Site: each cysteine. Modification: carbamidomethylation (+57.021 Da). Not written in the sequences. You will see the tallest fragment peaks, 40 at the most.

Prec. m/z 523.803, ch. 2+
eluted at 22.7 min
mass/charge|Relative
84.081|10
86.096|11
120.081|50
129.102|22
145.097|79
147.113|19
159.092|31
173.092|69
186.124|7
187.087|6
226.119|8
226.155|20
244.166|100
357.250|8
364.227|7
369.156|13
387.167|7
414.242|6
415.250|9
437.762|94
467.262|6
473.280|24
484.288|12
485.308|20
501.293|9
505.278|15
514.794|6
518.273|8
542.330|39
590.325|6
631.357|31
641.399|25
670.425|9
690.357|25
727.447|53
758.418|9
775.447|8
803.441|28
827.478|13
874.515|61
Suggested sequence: none found

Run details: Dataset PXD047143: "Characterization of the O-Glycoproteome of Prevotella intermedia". Taxonomy: Prevotella intermedia ATCC 25611 = DSM 20706. Protein digestion was performed with trypsin. Instrument used: Orbitrap Fusion Lumos.